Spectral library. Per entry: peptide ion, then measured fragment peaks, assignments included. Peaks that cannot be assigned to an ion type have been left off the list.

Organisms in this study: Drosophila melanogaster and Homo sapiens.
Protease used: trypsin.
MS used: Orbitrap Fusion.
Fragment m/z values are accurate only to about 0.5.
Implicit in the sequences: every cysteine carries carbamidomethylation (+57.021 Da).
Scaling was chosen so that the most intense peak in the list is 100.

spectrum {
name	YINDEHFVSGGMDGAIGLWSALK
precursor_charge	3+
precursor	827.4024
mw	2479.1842
#mass	norm. int.	annotation
120.1	22.4	imm F
136.1	56.0	imm Y
147.1	16.2	y1+
159.1	18.4	imm W
249.1	42.4	a2+
260.1	12.6	y2+
277.1	13.9	b2+
331.2	14.9	y3+
418.2	24.0	y4+
604.3	28.3	y5+
605.2	12.5	y5+ isotope
761.7	14.3	b14++
774.4	100.0	y7+
775.3	42.5	y7+ isotope
797.3	9.6	b15++
882.5	9.0	b17++
887.4	38.7	y8+
888.5	23.1	y8+ isotope
919.4	23.3	b7+
958.5	12.8	y9+
1000.4	10.3	b8-H2O+
1015.5	21.3	y10+
1016.4	14.0	y10+ isotope
1018.4	22.6	b8+
1019.3	9.6	b8+ isotope
1130.5	16.1	y11+
1131.4	11.3	y11+ isotope
}
Match probability: 99%

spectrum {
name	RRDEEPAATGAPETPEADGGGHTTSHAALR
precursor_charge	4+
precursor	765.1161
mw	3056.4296
#mass	norm. int.	annotation
129.1	5.6	a1+
175.1	8.0	y1+
214.6	10.0	b3++
288.2	4.1	y2+
343.7	16.5	b5++
430.2	7.7	y4+
497.4	10.0	y9++
513.7	8.8	b9++
542.4	10.0	b10++
567.2	5.8	y5+
577.9	32.4	b11++
582.8	34.9	y12++
635.4	16.1	y19+++
654.2	10.7	y6+
675.8	12.3	y14++
690.9	12.8	b13++
734.8	17.0	b22+++
741.2	13.7	b14++
759.3	11.2	y24+++
760.6	100.0	precursor-H2O++++
768.6	16.0	b23+++
788.8	25.9	y16++
839.5	10.1	y17++ or y8-NH3+
854.4	9.2	b7+ or b16++
856.3	17.9	y8+
857.2	6.7	y8+ isotope
925.3	5.8	b8+
947.5	36.4	b18++
952.5	27.5	y19++
1016.6	5.7	y21++
1033.1	17.2	b21++
1067.2	5.0	y22++
}
Match probability: 99%

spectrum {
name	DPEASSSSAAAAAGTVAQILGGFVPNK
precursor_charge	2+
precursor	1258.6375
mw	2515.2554
#mass	norm. int.	annotation
120.0	15.7	imm F
314.1	27.0	a3+
342.0	21.4	b3+
358.2	100.0	y3+
385.1	15.9	a4+
412.9	21.1	b4+
457.0	30.6	y4+
587.2	15.7	b6+ or y5-NH3+
604.2	16.6	y5+
656.1	14.3	b7-H2O+
674.2	25.0	b7+
831.3	50.5	y8+
903.0	33.1	b10+
1027.4	16.3	b12-H2O+
1045.4	24.4	b12+
1116.5	23.0	b13+
1143.5	26.0	y11+
}
Match probability: 99%

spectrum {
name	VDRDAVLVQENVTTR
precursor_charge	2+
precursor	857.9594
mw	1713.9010
#mass	norm. int.	annotation
158.1	2.2	y1-NH3+
175.1	13.1	y1+
259.1	3.2	y2-NH3+
276.2	2.2	y2+
354.2	2.0	b3-NH3+
360.1	4.2	y3-NH3+
371.2	6.4	b3+
372.1	1.3	b3+ isotope
377.2	2.4	y3+
486.2	14.8	b4+
487.2	2.4	b4+ isotope
540.1	6.6	b5-NH3+
557.2	2.7	b5+
590.3	9.1	y5+
591.2	3.0	y5+ isotope
639.2	4.8	b6-NH3+
656.3	5.6	b6+
657.3	1.9	b6+ isotope
719.4	4.1	y6+
720.4	1.8	y6+ isotope
751.0	100.0	y13++
769.4	5.1	b7+
770.4	1.6	b7+ isotope
808.5	3.2	y14++
847.3	10.0	y7+
848.7	14.1	precursor-H2O++
868.4	8.5	b8+
869.4	3.1	b8+ isotope
946.3	9.6	y8+
947.3	4.0	y8+ isotope
996.3	2.9	b9+
1059.4	10.9	y9+
1060.5	5.4	y9+ isotope
1125.4	7.8	b10+
1126.4	3.2	b10+ isotope
1158.5	4.0	y10+
1159.5	1.8	y10+ isotope
1229.5	8.2	y11+
1230.5	3.9	y11+ isotope
}
Match probability: 99%